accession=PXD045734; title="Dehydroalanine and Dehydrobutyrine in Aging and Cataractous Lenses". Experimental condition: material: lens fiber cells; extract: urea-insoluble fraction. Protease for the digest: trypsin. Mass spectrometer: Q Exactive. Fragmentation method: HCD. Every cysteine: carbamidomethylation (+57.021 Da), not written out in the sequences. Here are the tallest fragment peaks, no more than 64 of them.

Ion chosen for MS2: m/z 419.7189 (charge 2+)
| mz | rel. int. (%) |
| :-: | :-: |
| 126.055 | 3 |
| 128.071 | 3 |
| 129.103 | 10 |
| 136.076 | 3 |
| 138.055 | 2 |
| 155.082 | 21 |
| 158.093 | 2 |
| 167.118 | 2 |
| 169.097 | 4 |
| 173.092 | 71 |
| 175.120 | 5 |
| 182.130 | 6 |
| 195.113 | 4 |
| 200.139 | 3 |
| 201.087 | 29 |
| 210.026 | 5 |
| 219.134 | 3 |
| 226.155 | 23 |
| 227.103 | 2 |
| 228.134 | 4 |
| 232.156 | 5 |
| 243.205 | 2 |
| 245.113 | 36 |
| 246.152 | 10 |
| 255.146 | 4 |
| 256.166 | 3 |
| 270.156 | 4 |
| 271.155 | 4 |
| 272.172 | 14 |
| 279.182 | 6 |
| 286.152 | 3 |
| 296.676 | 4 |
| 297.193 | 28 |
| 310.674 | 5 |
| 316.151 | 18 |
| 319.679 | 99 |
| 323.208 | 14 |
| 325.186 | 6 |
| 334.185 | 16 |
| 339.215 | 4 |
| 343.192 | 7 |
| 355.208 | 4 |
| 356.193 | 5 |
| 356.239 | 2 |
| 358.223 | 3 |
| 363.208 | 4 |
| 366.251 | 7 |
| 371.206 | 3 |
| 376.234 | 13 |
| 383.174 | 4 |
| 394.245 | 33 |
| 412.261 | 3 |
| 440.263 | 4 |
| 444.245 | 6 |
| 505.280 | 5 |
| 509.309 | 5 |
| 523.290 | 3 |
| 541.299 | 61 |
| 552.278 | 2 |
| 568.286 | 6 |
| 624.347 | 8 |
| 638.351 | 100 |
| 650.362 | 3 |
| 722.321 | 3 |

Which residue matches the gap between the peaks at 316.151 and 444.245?
gap=128.094; residue=lysine (K); residue mass=128.095

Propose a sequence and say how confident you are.
AEPPKAPE
Confidence: 0.98

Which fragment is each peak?
245.113 y2
316.151 y3
444.245 y4
541.299 y5
271.155 y5 2+
638.351 y6
319.679 y6 2+
201.087 b2
523.290 b5
227.103 y2-H2O
310.674 y6-H2O 2+
505.280 b5-H2O
173.092 a2
167.118 internal PP-CO
169.097 internal AP
195.113 internal PP
200.139 internal KA
226.155 internal PK
297.193 internal PKA
323.208 internal PPK
394.245 internal PPKA

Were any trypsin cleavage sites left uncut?
Yes, 1: after K5.

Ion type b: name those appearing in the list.
b2 and b5.